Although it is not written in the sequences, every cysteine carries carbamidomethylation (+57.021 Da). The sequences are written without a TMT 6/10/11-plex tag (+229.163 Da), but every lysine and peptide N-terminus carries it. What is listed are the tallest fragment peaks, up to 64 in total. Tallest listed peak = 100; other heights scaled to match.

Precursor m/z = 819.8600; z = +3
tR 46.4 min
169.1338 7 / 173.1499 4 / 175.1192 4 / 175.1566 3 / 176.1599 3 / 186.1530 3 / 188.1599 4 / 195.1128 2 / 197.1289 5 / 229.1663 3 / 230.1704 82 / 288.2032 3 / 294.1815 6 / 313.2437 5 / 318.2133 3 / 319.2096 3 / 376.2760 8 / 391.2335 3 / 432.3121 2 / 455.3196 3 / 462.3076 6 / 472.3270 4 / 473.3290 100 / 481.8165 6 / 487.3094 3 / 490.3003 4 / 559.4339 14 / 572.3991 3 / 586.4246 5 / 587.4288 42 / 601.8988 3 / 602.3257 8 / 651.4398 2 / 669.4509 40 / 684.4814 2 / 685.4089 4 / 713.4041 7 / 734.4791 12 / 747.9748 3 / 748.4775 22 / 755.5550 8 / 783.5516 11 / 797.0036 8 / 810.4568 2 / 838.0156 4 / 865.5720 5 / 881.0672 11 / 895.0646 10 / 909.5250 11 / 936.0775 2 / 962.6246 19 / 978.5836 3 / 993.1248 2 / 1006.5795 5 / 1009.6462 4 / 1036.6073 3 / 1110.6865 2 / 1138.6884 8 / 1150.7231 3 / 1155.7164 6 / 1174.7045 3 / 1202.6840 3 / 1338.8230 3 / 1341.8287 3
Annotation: [(376.2760, "y1+"), (473.3290, "y2+"), (572.3991, "y3+"), (669.4509, "y4+"), (865.5720, "y6+"), (962.6246, "y7+"), (481.8165, "y7++"), (838.0156, "y11++"), (936.0775, "y13++"), (587.4288, "b1+"), (684.4814, "b2+"), (783.5516, "b3+"), (1009.6462, "b5+"), (1138.6884, "b6+"), (748.4775, "b7++"), (797.0036, "b8++"), (895.0646, "b10++"), (993.1248, "b12++"), (455.3196, "y2-H2O+"), (651.4398, "y4-H2O+"), (559.4339, "a1+"), (755.5550, "a3+"), (1110.6865, "a6+"), (169.1338, "internal-PV-CO"), (195.1128, "internal-PP"), (197.1289, "internal-PV"), (294.1815, "internal-PVP"), (391.2335, "internal-PPVP"), (487.3094, "internal-EK"), (490.3003, "internal-PPVPV"), (713.4041, "internal-PEEK"), (810.4568, "internal-PEEKP"), (909.5250, "internal-PVPEEK"), (230.1704, "whole tag")]
Shortlist:
* KPVPEEKPPVPVPK (0.99)
Chemical formula: C105[13C]16H201N21[15N]4O27
Calculated mass: 2456.5542 Da
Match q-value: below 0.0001
Source protein: Titin (Ttn, A2ASS6)
Protein's organism: Mus musculus

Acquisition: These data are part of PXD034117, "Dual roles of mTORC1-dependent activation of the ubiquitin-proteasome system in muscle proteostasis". Species: Mus musculus. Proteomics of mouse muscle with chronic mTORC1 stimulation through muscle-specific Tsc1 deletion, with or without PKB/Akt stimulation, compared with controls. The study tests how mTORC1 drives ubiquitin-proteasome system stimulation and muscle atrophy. Proteins were cut into peptides with trypsin. Run on Q Exactive HF.